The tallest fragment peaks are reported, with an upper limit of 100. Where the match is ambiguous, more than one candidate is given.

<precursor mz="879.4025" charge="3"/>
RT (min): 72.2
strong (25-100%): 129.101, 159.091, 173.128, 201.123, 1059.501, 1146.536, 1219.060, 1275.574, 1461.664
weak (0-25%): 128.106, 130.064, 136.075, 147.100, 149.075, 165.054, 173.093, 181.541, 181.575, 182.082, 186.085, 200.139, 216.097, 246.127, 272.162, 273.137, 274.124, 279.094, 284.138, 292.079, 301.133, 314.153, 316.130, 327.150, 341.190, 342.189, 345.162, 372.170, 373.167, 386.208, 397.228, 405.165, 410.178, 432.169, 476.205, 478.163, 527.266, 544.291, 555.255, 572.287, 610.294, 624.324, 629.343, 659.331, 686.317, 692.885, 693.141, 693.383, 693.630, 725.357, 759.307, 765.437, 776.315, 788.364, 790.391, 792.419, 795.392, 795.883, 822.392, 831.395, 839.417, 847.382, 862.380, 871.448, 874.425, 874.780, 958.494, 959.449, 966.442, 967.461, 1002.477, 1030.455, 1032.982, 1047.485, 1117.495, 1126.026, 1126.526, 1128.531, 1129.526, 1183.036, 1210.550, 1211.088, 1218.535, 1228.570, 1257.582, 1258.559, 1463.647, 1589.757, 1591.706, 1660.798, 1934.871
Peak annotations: 182.082 -> y1, 624.324 -> y5, 725.357 -> y6, 839.417 -> y7, 1002.477 -> y8, 1059.501 -> y9, 1146.536 -> y10, 1275.574 -> y11, 1461.664 -> y12, 1589.757 -> y13, 795.392 -> y13^2, 1660.798 -> y14, 967.461 -> y16^2, 1032.982 -> y17^2, 1126.026 -> y18^2, 1183.036 -> y19^2, 201.123 -> b2, 272.162 -> b3, 386.208 -> b4, 572.287 -> b5, 1047.485 -> b9, 1128.531 -> y10-18, 1129.526 -> y10-17, 1257.582 -> y11-18, 1258.559 -> y11-17, 822.392 -> y14-17^2, 1117.495 -> y18-17^2, 555.255 -> b5-17, 686.317 -> b6-17, 1030.455 -> b9-17, 1219.060 -> b21-18^2, 173.128 -> a2, 544.291 -> a5, 173.093 -> int AT, 273.137 -> int NW-28, 274.124 -> int C[Carbamidomethyl]L, 301.133 -> int NW, 345.162 -> int C[Carbamidomethyl]LA, 372.170 -> int ANW, 405.165 -> int MC[Carbamidomethyl]L, 476.205 -> int MC[Carbamidomethyl]LA, 478.163 -> int WMC[Carbamidomethyl], 136.075 -> immonium Y, 159.091 -> immonium W, 1126.526 -> y18^2 iso1
Likeliest peptide: SLANWMC[Carbamidomethyl]LAKWESGYNTRATNY
Reliability: 0.99
Theoretical neutral mass: 2635.1948 Da
Precursor mass error: -3.5 ppm
Cleavages seen: 16 of 21
Source protein: Lysozyme C (LYZ, P61626)
Location: 42-63
Species: Homo sapiens
Order taken from the database: S1-L2, C7-L8, R18-N21

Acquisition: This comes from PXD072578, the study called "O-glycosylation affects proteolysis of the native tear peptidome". Sample species: Homo sapiens. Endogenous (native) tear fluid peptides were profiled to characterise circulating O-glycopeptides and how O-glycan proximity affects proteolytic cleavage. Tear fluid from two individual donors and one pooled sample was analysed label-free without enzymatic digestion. Recorded for this sample: material: tear fluid; extract: endogenous peptides (10 kDa filtrate). Note that the peptides were measured with no protease digestion. Spectra from Orbitrap Eclipse, fragmentation method HCD.